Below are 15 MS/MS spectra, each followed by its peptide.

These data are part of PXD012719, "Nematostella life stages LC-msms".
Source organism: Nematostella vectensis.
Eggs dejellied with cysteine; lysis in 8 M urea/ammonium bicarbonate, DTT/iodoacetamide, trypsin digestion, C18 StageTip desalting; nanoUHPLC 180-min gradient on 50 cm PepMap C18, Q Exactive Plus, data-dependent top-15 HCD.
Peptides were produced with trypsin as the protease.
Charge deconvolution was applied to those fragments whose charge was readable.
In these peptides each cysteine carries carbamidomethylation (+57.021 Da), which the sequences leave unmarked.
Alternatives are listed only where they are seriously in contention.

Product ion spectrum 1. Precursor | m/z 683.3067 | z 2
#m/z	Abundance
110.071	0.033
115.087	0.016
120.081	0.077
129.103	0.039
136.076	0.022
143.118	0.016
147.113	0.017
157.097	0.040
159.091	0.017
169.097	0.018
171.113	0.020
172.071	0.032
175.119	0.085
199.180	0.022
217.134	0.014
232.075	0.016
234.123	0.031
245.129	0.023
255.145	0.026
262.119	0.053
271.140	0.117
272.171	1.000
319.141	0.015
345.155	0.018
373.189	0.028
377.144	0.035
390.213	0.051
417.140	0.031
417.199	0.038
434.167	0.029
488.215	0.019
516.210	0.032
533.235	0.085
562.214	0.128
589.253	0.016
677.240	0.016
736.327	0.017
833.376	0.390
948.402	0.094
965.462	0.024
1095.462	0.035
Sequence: VGNFDPFSDDPR (very high, 99%)
Peak identities: {"y1": 175.119, "y2": 272.171, "y5": 589.253, "y6": 736.327, "y7": 833.376, "y7++": 417.199, "y8": 948.402, "y9": 1095.462, "b2": 157.097, "b3": 271.140, "b5": 533.235, "y2-NH3": 255.145, "b5-NH3": 516.210, "a2": 129.103, "int(GN)": 172.071, "int(PF-CO)": 217.134, "int(NF-CO)": 234.123, "int(PF)": 245.129, "int(NF)": 262.119, "int(GNF)": 319.141, "int(NFD)": 377.144, "int(GNFD)": 434.167, "int(PFSDD)": 562.214, "Imm-F": 120.081}

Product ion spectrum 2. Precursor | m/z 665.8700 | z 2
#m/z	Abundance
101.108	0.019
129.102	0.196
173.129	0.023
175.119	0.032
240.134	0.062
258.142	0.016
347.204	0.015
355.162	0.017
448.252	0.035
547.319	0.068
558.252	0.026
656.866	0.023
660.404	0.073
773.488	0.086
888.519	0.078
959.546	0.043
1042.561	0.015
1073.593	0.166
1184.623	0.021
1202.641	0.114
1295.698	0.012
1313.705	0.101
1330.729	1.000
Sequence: KENADLIVTATR (very high, 99%)
Peak identities: {"y1": 175.119, "y3": 347.204, "y4": 448.252, "y5": 547.319, "y6": 660.404, "y7": 773.488, "y8": 888.519, "y9": 959.546, "y10": 1073.593, "y11": 1202.641, "b2": 258.142, "b5": 558.252, "y11-H2O": 1184.623, "b2-H2O": 240.134, "b3-NH3": 355.162, "a1": 101.108, "precursor-H2O++": 656.866, "precursor": 1330.729}

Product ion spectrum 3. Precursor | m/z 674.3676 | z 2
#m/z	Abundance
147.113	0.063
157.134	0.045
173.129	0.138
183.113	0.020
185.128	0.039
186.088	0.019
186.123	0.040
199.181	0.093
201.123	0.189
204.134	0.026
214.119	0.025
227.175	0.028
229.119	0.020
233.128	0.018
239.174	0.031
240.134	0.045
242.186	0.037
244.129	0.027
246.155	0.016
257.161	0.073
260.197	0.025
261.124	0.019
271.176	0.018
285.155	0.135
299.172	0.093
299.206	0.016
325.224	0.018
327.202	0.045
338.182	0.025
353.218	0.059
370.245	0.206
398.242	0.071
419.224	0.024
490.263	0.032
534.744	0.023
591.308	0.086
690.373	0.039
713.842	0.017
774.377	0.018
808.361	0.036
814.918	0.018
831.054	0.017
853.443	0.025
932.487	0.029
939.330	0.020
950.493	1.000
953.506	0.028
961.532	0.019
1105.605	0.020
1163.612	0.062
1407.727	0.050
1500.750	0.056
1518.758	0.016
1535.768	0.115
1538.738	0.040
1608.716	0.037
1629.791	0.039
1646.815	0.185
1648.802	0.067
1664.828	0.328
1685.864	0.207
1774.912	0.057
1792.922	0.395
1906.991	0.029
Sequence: LAGGVPYVTAGSQK (very high, 99%)
Peak identities: {"y1": 147.113, "y4": 419.224, "y5": 490.263, "y6": 591.308, "y7": 690.373, "y8": 853.443, "y9": 950.493, "y12": 1163.612, "b2": 185.128, "b4": 299.172, "b5": 398.242, "y2-H2O": 257.161, "y9-H2O": 932.487, "a2": 157.134, "a4": 271.176, "a5": 370.245, "int(AGG)": 186.088, "int(GGV)": 214.119, "int(AGGV)": 285.155}

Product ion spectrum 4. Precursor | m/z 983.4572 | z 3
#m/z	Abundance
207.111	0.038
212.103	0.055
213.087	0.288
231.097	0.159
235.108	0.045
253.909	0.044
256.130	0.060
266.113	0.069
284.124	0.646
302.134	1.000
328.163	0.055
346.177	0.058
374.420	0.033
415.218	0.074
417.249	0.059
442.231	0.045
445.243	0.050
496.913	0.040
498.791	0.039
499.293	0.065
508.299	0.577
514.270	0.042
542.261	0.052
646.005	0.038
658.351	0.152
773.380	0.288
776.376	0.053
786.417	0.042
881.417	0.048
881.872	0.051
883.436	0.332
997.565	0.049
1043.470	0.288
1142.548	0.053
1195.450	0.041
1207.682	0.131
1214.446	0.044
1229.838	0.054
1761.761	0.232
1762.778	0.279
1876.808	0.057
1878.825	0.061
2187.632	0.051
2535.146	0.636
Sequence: [Acetyl]-STAIPTFVNVDPDEMFVCPYDPVHR (high, 90%)
Peak identities: {"y4": 508.299, "y7": 883.436, "y7++": 442.231, "y8": 1043.470, "y9": 1142.548, "y14": 1761.761, "y15": 1876.808, "b2": 231.097, "b3": 302.134, "b4": 415.218, "b2-H2O": 213.087, "b3-H2O": 284.124, "int(PTF-H2O)": 328.163, "int(PTF)": 346.177, "int(PTFV)": 445.243, "int(PTFVNV)": 658.351, "y14 M+1": 1762.778}

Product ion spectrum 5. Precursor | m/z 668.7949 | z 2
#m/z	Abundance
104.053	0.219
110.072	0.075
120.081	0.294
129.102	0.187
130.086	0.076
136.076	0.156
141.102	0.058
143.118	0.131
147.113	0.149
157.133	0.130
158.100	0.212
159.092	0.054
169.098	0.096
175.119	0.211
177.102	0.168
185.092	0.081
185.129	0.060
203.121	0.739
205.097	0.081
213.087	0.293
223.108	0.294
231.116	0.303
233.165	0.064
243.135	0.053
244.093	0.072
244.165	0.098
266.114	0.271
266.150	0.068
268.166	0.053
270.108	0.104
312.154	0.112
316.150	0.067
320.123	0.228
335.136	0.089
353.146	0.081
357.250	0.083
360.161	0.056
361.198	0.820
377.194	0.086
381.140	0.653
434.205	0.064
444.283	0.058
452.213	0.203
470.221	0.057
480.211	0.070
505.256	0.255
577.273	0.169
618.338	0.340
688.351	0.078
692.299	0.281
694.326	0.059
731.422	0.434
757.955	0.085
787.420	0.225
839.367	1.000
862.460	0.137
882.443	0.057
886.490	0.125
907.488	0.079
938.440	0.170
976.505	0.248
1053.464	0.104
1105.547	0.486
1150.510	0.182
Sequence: EGPDVFDTDWR (very high, 99%)
Peak identities: {"y1": 175.119, "y2": 361.198, "y4": 577.273, "y5": 692.299, "y6": 839.367, "y7": 938.440, "y8": 1053.464, "y9": 1150.510, "b3-H2O": 266.114, "b4-H2O": 381.140, "b5-H2O": 480.211, "int(GPD)": 270.108, "int(PDV)": 312.154, "Imm-F": 120.081, "Imm-W": 159.092}

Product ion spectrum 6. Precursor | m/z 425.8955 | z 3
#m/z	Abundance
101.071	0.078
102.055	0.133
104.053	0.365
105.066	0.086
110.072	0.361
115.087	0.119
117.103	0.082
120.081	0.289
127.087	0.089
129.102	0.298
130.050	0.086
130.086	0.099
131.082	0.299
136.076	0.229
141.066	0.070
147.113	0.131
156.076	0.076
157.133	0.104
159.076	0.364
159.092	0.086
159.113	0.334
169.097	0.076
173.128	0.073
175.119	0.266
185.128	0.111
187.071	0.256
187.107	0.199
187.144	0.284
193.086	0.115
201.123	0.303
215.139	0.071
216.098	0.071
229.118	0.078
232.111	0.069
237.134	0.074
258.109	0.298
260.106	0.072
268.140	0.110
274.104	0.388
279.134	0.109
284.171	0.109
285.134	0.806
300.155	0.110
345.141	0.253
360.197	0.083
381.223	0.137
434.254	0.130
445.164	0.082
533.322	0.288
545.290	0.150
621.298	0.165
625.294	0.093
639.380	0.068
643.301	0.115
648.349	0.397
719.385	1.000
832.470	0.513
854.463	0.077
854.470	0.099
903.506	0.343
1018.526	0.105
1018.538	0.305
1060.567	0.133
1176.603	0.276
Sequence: VSADALADVMKR (very high, 99%)
Peak identities: {"y1": 175.119, "y3": 434.254, "y4": 533.322, "y5": 648.349, "y6": 719.385, "y6++": 360.197, "y7": 832.470, "y8": 903.506, "y9": 1018.538, "y10++": 545.290, "y11": 1176.603, "b2": 187.107, "b2-H2O": 169.097, "a2": 159.113, "int(ADA)": 258.109, "int(SAD)": 274.104, "int(DAL)": 300.155, "int(SADA)": 345.141, "Imm-M": 104.053}

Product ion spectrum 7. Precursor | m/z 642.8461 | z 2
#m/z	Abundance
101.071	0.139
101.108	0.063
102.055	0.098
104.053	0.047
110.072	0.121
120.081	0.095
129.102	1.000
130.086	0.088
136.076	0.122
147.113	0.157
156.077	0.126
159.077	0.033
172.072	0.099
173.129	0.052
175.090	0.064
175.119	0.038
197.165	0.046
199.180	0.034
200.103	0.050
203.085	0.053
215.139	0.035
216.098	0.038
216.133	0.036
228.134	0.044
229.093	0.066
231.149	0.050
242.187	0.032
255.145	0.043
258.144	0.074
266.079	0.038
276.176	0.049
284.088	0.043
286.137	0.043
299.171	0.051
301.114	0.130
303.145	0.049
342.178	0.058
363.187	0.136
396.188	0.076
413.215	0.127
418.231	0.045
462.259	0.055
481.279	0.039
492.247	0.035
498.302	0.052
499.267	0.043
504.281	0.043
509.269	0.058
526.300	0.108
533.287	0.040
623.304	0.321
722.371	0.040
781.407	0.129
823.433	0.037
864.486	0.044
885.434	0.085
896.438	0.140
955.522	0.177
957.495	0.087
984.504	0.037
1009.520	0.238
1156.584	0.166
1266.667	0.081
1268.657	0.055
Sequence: KFLDGVYVSEK (very high, 99%)
Peak identities: {"y1": 147.113, "y3": 363.187, "y4": 462.259, "y7": 781.407, "y8": 896.438, "y10": 1156.584, "b4": 504.281, "b7": 823.433, "y1-H2O": 129.102, "y1-NH3": 130.086, "y2-H2O": 258.144, "a1": 101.108, "int(LDG)": 286.137, "Imm-E": 102.055, "Imm-F": 120.081, "Imm-Y": 136.076}

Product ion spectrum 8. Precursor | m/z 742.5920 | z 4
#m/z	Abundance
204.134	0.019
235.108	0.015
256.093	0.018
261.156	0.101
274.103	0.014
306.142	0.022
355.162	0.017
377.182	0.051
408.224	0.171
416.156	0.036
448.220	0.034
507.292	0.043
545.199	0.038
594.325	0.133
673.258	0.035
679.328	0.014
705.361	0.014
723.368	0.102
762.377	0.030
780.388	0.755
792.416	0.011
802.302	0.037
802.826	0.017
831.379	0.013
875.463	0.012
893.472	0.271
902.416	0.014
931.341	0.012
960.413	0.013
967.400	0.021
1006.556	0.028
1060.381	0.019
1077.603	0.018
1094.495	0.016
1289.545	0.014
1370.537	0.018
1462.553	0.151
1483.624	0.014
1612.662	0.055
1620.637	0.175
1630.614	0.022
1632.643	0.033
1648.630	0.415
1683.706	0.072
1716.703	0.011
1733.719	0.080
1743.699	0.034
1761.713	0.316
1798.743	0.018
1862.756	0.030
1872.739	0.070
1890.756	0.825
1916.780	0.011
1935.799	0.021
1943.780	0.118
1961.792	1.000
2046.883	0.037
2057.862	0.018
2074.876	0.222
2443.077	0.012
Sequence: YDHEQEEEMRDWIEALLGESVFGGK (very high, 99%)
Peak identities: {"y2": 204.134, "y3": 261.156, "y4": 408.224, "y5": 507.292, "y6": 594.325, "y7": 723.368, "y8": 780.388, "y9": 893.472, "y10": 1006.556, "y11": 1077.603, "b3": 416.156, "b4": 545.199, "b5": 673.258, "b6": 802.302, "b7": 931.341, "b8": 1060.381, "b11": 1462.553, "b12": 1648.630, "b13": 1761.713, "b14": 1890.756, "b15": 1961.792, "b16": 2074.876, "b17++": 1094.495, "y7-H2O": 705.361, "y8-H2O": 762.377, "y9-H2O": 875.463, "b12-H2O": 1630.614, "b13-H2O": 1743.699, "b14-H2O": 1872.739, "b15-H2O": 1943.780, "b16-NH3": 2057.862, "a12": 1620.637, "a13": 1733.719, "a14": 1862.756, "a16": 2046.883, "int(GES-H2O)": 256.093, "int(GES)": 274.103}

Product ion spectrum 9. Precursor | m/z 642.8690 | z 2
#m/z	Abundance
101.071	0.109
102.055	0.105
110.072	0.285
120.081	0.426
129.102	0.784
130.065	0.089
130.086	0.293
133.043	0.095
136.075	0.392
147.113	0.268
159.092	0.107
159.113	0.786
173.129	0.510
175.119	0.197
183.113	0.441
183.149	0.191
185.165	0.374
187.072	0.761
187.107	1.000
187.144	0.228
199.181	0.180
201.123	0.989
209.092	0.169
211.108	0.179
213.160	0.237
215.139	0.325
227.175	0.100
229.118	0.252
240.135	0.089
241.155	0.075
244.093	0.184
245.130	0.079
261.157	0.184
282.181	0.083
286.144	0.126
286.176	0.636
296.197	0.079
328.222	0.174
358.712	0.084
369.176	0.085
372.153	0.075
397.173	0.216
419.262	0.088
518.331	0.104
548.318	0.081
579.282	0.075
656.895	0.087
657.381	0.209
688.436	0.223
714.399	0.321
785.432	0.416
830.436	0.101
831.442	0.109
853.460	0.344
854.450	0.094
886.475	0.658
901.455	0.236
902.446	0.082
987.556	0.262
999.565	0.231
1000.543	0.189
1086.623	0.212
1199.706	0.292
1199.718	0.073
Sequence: SVVITAGPWINK (very high, 99%)
Peak identities: {"y1": 147.113, "y2": 261.157, "y5": 657.381, "y6": 714.399, "y7": 785.432, "y8": 886.475, "y9": 999.565, "b2": 187.107, "b3": 286.176, "y1-H2O": 129.102, "y1-NH3": 130.086, "a2": 159.113, "Imm-W": 159.092}

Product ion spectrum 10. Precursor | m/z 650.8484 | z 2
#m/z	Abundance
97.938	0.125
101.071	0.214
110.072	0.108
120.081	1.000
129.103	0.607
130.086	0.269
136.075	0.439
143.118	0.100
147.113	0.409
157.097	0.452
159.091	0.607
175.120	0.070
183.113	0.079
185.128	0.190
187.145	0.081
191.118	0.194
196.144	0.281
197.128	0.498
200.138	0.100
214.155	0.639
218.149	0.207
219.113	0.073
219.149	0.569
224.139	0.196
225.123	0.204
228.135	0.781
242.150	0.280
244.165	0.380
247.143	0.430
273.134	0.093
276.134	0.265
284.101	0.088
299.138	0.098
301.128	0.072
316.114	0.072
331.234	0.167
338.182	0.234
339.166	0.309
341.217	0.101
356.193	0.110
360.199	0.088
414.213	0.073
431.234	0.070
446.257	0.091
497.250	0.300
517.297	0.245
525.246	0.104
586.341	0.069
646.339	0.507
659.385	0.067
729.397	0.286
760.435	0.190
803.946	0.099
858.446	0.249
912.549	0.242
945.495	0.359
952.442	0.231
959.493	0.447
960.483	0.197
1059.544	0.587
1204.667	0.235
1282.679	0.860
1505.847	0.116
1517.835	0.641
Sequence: QLNWLEADLAK (very high, 99%)
Peak identities: {"y1": 147.113, "y2": 218.149, "y3": 331.234, "y4": 446.257, "y5": 517.297, "y6": 646.339, "y8": 945.495, "y9": 1059.544, "b2": 242.150, "b3": 356.193, "y1-H2O": 129.103, "y1-NH3": 130.086, "y2-H2O": 200.138, "b2-H2O": 224.139, "b2-NH3": 225.123, "b3-H2O": 338.182, "b3-NH3": 339.166, "b4-NH3": 525.246, "b8-H2O": 952.442, "a1": 101.071, "a2": 214.155, "int(EAD)": 316.114, "int(LNW)": 414.213, "Imm-W": 159.091}

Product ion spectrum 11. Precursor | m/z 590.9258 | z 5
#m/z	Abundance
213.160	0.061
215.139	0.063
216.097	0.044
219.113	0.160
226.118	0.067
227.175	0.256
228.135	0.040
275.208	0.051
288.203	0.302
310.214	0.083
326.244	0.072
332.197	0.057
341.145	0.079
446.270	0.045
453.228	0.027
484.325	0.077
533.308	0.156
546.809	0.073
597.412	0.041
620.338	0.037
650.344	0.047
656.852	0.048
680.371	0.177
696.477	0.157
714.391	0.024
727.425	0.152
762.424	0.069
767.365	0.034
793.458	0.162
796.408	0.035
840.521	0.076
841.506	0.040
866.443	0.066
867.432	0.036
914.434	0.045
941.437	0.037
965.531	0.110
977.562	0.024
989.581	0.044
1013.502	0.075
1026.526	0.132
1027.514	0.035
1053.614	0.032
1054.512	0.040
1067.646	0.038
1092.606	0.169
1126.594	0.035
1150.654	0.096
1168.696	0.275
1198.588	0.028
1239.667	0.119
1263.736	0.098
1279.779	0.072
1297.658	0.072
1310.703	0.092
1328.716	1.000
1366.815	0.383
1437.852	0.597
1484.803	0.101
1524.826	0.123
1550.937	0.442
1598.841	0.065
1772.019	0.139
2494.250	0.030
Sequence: ILVIVSHSQDFLNGVCTNIIHMALKK (very high, 99%)
Peak identities: {"y2": 275.208, "y6": 727.425, "y7": 840.521, "y9": 1067.646, "y10": 1168.696, "y11": 1328.716, "y12++": 714.391, "y13": 1484.803, "y14": 1598.841, "b2": 227.175, "b3": 326.244, "b9": 977.562, "b10": 1092.606, "b10++": 546.809, "b11": 1239.667, "b11++": 620.338, "b14++": 762.424, "y10-H2O": 1150.654, "y11-H2O": 1310.703, "y21-NH3++": 1198.588, "y22-H2O": 2494.250, "int(IHMA)": 453.228}

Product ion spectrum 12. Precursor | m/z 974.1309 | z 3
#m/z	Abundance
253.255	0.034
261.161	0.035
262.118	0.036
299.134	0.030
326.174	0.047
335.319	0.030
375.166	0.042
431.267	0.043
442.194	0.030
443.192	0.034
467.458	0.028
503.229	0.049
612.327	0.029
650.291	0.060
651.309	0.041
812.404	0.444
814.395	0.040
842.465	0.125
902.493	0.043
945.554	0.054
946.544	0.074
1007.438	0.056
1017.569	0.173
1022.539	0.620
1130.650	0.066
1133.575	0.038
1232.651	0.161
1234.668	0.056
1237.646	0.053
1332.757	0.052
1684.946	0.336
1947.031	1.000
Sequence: [Acetyl]-AFNQFQQYQTAWQSQPLPPGWEAR (high, 90%)
Peak identities: {"y7": 812.404, "y9": 1022.539, "y11": 1237.646, "b3": 375.166, "b4": 503.229, "b5": 650.291, "y10-NH3": 1133.575}

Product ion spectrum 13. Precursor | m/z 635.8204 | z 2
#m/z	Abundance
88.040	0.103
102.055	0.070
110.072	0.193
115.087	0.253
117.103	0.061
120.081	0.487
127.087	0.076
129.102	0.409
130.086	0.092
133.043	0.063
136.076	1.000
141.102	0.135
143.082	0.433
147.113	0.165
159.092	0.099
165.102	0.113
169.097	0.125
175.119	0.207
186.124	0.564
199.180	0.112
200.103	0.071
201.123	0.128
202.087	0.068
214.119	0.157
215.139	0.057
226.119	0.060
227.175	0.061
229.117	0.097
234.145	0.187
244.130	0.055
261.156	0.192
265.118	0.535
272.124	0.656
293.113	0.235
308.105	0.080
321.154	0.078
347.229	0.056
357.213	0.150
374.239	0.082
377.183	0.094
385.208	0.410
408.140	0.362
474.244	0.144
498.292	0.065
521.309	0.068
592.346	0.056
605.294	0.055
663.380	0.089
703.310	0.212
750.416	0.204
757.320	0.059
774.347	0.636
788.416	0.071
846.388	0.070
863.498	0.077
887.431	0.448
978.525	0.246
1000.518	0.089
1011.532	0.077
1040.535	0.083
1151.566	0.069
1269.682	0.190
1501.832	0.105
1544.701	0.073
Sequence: YEDISAAFINK (very high, 99%)
Peak identities: {"y1": 147.113, "y2": 261.156, "y3": 374.239, "y4": 521.309, "y5": 592.346, "y6": 663.380, "y7": 750.416, "y8": 863.498, "y9": 978.525, "b2": 293.113, "b3": 408.140, "y1-H2O": 129.102, "y1-NH3": 130.086, "y2-NH3": 244.130, "y3-NH3": 357.213, "a2": 265.118, "int(SAAF)": 377.183, "Imm-D": 88.040, "Imm-E": 102.055, "Imm-F": 120.081, "Imm-Y": 136.076}

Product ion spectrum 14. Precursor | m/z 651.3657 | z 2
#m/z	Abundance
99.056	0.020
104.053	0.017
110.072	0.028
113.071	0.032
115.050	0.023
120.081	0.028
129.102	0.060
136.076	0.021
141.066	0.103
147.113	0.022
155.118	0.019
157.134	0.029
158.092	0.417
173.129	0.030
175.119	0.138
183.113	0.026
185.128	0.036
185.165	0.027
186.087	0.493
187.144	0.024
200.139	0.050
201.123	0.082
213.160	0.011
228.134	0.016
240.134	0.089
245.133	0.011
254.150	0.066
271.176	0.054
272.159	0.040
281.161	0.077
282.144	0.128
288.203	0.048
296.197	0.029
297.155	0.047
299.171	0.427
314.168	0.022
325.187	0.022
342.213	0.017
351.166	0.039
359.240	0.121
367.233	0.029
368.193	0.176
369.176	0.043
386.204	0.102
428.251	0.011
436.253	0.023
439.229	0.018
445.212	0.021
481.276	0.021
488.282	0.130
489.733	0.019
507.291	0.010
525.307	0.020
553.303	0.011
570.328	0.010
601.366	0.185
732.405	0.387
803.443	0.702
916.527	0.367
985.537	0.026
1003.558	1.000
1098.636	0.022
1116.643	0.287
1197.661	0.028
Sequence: NALSLAMLEAIR (very high, 99%)
Peak identities: {"y1": 175.119, "y2": 288.203, "y3": 359.240, "y4": 488.282, "y5": 601.366, "y6": 732.405, "y7": 803.443, "y8": 916.527, "y9": 1003.558, "y10": 1116.643, "b2": 186.087, "b3": 299.171, "b4": 386.204, "b6": 570.328, "y3-NH3": 342.213, "y10-H2O": 1098.636, "b3-H2O": 281.161, "b3-NH3": 282.144, "b4-H2O": 368.193, "b4-NH3": 369.176, "b5-H2O": 481.276, "b6-NH3": 553.303, "a2": 158.092, "a3": 271.176, "int(AL-CO)": 157.134, "int(LS-CO)": 173.129, "int(LS-H2O)": 183.113, "int(AL)": 185.128, "int(LS)": 201.123, "int(ML)": 245.133, "int(ALS-H2O)": 254.150, "int(ALS)": 272.159, "int(AMLE)": 445.212, "Imm-M": 104.053}

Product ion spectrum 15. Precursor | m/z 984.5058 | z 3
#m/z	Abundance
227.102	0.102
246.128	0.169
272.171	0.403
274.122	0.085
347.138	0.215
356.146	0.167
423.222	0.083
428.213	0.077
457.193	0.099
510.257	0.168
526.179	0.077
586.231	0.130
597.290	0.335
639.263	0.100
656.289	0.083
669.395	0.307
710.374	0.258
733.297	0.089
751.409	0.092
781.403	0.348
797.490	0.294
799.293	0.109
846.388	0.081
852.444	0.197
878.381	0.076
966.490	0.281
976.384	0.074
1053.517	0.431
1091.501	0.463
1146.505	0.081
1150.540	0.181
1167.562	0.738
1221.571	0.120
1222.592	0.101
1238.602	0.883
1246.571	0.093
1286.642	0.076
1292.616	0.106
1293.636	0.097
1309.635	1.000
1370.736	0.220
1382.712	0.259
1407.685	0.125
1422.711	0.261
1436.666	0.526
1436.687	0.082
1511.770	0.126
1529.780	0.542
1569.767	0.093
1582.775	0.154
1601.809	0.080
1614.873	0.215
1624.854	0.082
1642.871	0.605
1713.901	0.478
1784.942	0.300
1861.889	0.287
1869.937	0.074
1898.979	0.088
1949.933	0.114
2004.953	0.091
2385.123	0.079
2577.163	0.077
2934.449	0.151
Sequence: KLGEQLKPEETEFLAANSNAALSSFEK (very high, 99%)
Peak identities: {"y3": 423.222, "y4": 510.257, "y5": 597.290, "y6": 710.374, "y7": 781.403, "y8": 852.444, "y9": 966.490, "y10": 1053.517, "y11": 1167.562, "y12": 1238.602, "y13": 1309.635, "y14": 1422.711, "y15": 1569.767, "b6": 669.395, "b7": 797.490, "b12": 1382.712, "b13": 1529.780, "b14": 1642.871, "b15": 1713.901, "b16": 1784.942, "b17": 1898.979, "y11-NH3": 1150.540, "y12-NH3": 1221.571, "y13-NH3": 1292.616, "b13-H2O": 1511.770, "b14-H2O": 1624.854, "a14": 1614.873, "int(PE)": 227.102, "int(PEE)": 356.146, "int(LGEQ)": 428.213, "int(PEET)": 457.193, "int(PEETE)": 586.231, "int(PEETEF)": 733.297}